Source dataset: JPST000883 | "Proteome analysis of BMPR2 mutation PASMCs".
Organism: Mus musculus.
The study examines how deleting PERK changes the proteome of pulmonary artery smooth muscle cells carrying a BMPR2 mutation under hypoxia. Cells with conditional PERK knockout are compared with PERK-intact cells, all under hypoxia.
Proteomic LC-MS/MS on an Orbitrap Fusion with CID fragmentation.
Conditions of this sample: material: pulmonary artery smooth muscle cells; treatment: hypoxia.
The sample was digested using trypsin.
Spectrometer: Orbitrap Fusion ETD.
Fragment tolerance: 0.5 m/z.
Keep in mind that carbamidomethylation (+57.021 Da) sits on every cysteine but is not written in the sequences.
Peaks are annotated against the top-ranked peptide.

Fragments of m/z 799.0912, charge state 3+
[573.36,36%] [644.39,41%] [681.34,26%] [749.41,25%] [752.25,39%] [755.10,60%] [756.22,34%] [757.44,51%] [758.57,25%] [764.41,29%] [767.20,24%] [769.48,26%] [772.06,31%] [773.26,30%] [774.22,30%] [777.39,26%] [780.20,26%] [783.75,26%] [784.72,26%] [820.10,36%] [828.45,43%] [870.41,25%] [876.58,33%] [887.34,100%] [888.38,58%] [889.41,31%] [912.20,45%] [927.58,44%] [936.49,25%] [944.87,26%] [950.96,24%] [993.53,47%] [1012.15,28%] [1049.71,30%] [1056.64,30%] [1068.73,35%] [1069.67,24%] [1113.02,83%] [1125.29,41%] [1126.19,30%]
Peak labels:
| m/z | ion |
|---|---|
| 1125.29 | b20^2+ |
| 1068.73 | y9 |
| 1056.64 | b19^2+ |
| 681.34 | y6-NH3 |
| 1069.67 | y9 M+1 |
Peptide: ADIEEIRSGRLSQELDLVSHK (confidence 60%)